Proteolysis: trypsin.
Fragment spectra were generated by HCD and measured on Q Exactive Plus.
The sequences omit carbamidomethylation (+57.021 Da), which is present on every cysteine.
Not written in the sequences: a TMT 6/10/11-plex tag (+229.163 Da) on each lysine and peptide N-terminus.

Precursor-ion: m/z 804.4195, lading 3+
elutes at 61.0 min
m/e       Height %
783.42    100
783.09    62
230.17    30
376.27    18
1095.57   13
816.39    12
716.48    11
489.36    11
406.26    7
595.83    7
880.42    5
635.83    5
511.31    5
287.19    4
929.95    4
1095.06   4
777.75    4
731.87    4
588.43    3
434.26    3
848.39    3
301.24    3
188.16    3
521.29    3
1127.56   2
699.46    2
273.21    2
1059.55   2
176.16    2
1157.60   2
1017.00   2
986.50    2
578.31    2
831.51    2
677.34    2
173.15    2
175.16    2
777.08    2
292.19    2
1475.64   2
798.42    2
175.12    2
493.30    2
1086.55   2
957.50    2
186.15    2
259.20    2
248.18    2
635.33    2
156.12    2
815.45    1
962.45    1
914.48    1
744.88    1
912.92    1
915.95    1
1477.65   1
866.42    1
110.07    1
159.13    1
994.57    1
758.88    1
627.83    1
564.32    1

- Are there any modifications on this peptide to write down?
  Reportable modification: yes; oxidation on M6 and dioxidation on M9.

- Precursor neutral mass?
  M = (m/z − 1.00728) × 3 = 2410.237 Da.

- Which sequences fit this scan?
  GFSGGM[+15.9949]KDM[+31.9898]YDQVLK
Match confidence: 0.90

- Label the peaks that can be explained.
  376.27: y1; 489.36: y2; 588.43: y3; 716.48: y4; 831.51: y5; 994.57: y6; 1157.60: y7; 815.45: y9^2+; 287.19: b1; 434.26: b2; 521.29: b3; 578.31: b4; 635.33: b5; 627.83: b8^2+; 848.39: b11^2+; 699.46: y4-17; 259.20: a1; 406.26: a2; 493.30: a3; 783.09: prec-64^3+; 798.42: prec-18^3+; 677.34: internal GM[+15.9949]KD; 230.17: cleaved tag; 783.42: prec-64^3+ iso1

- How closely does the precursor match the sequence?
  Computed m/z 804.4233, giving -4.7 ppm error.

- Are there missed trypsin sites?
  1 (after K7).